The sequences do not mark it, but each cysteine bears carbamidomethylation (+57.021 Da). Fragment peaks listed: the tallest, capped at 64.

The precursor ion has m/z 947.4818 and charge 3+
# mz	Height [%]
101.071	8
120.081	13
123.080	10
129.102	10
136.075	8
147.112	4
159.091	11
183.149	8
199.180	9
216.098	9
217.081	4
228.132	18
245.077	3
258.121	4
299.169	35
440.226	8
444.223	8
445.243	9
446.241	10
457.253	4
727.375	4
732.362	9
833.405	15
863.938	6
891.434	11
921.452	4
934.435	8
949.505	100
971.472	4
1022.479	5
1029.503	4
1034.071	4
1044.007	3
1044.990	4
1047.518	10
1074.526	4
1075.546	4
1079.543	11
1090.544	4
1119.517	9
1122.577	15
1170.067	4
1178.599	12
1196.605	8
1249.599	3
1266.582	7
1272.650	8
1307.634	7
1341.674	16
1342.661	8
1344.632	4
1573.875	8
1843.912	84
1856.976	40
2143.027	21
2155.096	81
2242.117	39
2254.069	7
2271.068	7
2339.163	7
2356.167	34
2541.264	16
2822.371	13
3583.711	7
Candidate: unassigned
Precursor neutral mass: 2839.424 Da

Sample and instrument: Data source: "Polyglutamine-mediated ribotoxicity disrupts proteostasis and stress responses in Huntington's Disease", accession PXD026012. The study's record names Homo sapiens and Mus musculus. Recorded for this sample: method: HCD, Orbitrap MS/MS peak list (MaxQuant). Proteolysis was carried out with trypsin. Fragment peaks have been charge-reduced to 1+ wherever their charge could be determined.